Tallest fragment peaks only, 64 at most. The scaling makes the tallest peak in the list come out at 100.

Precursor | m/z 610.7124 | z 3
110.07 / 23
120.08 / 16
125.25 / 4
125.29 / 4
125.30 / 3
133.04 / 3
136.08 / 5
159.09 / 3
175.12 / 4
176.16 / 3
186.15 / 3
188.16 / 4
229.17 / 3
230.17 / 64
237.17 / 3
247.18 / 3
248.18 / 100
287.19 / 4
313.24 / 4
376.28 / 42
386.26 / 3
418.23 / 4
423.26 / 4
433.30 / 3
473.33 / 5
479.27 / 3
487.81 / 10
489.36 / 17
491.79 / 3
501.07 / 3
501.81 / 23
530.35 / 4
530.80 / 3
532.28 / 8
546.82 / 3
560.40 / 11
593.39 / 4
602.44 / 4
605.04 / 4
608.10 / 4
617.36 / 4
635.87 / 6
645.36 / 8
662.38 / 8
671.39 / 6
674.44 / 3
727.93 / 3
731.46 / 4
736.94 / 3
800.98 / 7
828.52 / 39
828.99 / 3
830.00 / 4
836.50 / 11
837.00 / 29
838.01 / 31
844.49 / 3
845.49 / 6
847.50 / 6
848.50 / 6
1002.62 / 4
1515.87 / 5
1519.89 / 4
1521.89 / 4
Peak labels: 230.17 whole tag; 287.19 b1; 376.28 y1; 418.23 b2; 489.36 y2; 501.81 b5++; 532.28 b3; 560.40 y3; 593.39 y7++; 605.04 precursor-NH3+++; 617.36 a4; 635.87 b8++; 645.36 b4; 662.38 b9-H2O++; 671.39 b9++; 674.44 y4; 727.93 b10++; 731.46 y5; 828.52 y6; 1002.62 b5
Possible identities:
1) (+229.16)-GMNLK(+229.16)PGNALK(+229.16) 99%
Mods: a TMT 6/10/11-plex tag on the N-terminus, a TMT 6/10/11-plex tag on K5 and a TMT 6/10/11-plex tag on K11 | Formula: C73[13C]12H147N18[15N]3O20S | Share of listed intensity explained: 42% | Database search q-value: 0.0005 | Organism: Gadus morhua | Precursor neutral mass: 1829.115 Da

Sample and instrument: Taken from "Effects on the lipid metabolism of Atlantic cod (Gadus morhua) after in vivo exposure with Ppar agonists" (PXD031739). Sampled organism(s): Gadus morhua. Sample conditions: material: liver. Proteins were cut into peptides with trypsin. The instrument in this experiment was Q Exactive; ions were fragmented by HCD.